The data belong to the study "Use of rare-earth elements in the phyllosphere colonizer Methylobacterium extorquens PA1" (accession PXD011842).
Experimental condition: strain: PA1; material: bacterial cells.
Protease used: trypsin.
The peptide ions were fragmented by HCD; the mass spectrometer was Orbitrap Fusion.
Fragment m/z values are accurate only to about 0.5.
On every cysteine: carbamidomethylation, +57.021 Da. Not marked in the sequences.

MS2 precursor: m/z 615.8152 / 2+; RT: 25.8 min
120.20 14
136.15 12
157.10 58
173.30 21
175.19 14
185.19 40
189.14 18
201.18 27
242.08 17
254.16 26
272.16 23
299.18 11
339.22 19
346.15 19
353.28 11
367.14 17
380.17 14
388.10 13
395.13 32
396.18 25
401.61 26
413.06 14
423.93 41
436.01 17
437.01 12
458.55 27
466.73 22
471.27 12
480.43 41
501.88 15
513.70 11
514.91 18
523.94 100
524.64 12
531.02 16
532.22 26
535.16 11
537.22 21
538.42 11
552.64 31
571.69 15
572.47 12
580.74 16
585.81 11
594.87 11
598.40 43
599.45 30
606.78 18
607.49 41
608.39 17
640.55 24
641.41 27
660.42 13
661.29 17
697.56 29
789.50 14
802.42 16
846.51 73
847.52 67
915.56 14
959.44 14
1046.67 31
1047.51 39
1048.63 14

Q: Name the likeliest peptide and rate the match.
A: ALSLGEQHGYR
Confidence: confident

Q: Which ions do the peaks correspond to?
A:
* 136.15 = imm. Y
* 157.10 = a2 or y1-H2O
* 175.19 = y1
* 185.19 = b2
* 254.16 = b3-H2O
* 272.16 = b3
* 367.14 = b4-H2O
* 395.13 = y3
* 423.93 = y7++
* 480.43 = y8++
* 523.94 = y9++
* 532.22 = y4
* 606.78 = precursor-H2O++
* 660.42 = y5
* 789.50 = y6
* 846.51 = y7
* 959.44 = y8
* 1046.67 = y9

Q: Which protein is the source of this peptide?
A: Vitamin B12-dependent ribonucleotide reductase (KEC54_06265, A0AAX3WK31), residues 656 to 666 (not unique: other genes encoding it, 2).

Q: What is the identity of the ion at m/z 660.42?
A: For m/z 660.42, the assignment is y5: the last 5 residues (QHGYR), charge 1+.

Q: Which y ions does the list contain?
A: y1, y3, y4, y5, y6, y7, y8 and y9.